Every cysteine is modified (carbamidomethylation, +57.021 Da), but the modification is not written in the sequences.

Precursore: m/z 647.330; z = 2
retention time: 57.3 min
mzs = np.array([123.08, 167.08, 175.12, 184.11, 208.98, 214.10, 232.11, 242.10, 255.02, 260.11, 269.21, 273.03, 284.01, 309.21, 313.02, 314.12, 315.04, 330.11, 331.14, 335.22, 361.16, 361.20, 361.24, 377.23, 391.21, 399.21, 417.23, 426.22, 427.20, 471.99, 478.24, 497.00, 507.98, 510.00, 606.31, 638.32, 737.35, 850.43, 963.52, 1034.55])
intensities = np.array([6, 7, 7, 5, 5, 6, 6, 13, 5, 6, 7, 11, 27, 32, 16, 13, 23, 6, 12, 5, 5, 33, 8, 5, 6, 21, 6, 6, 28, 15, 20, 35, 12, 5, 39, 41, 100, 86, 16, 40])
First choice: QMALLMQMTAR (99%)
Elemental formula: C53H96N16O15S3
Theoretical neutral mass: 1292.6403 Da
Taxon: Homo sapiens
Measured neutral mass: 1292.645 Da
Fragment ions: 175.12 [y1]; 232.11 [a2]; 242.10 [b2-H2O]; 260.11 [b2]; 314.12 [b3-NH3]; 331.14 [b3]; 426.22 [b4-H2O]; 427.20 [b4-NH3]; 478.24 [y4]; 606.31 [y5]; 638.32 [p-H2O++]; 737.35 [y6]; 850.43 [y7]; 963.52 [y8]; 1034.55 [y9]

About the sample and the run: Origin (species): Homo sapiens. Cleaved with trypsin. Tandem mass spectra were obtained by HCD.